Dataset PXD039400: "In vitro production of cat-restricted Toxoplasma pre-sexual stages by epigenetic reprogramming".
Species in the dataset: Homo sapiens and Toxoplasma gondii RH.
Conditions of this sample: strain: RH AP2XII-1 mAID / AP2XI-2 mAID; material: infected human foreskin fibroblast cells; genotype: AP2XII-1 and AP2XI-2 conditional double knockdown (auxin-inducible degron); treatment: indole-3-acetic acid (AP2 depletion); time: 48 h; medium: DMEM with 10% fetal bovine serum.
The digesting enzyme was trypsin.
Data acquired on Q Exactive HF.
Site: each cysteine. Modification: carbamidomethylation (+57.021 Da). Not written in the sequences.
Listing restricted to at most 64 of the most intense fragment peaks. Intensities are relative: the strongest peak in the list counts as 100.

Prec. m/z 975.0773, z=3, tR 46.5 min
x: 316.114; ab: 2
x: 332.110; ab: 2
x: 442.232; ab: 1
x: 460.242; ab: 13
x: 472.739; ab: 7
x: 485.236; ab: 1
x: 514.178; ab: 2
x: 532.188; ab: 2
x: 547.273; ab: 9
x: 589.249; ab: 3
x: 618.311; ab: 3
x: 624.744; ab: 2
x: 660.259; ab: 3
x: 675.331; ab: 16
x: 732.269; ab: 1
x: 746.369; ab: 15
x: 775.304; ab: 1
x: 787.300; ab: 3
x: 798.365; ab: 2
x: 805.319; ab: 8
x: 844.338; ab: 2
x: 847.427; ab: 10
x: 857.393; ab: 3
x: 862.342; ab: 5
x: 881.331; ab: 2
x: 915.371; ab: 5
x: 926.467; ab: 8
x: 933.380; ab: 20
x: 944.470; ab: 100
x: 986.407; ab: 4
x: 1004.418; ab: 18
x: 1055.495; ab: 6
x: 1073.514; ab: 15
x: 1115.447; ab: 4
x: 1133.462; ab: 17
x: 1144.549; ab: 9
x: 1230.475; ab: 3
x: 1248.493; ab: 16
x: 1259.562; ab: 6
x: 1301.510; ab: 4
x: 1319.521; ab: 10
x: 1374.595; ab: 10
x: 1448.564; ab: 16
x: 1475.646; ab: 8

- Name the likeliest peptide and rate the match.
  KSDEESEGAAEDAETDDAEPTAGASPSEK (99%)

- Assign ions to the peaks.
  internal AED 316.114
internal SDE 332.110
y(4)-H2O 442.232
y(4) 460.242
y(10)^2 472.739
internal PTAGAS 485.236
y(5) 547.273
b(5) 589.249
y(6) 618.311
b(12)^2 624.744
b(13)^2 660.259
y(7) 675.331
y(8) 746.369
b(15)^2 775.304
b(7)-H2O 787.300
b(7) 805.319
b(8)-H2O 844.338
y(9) 847.427
b(8) 862.342
b(17)-H2O^2 881.331
b(9)-H2O 915.371
y(10)-H2O 926.467
b(9) 933.380
y(10) 944.470
b(10)-H2O 986.407
b(10) 1004.418
y(11)-H2O 1055.495
y(11) 1073.514
b(11)-H2O 1115.447
b(11) 1133.462
y(12) 1144.549
b(12)-H2O 1230.475
b(12) 1248.493
y(13) 1259.562
b(13)-H2O 1301.510
b(13) 1319.521
y(14) 1374.595
b(14) 1448.564
y(15) 1475.646

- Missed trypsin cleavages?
  1; cleavage was missed after K1.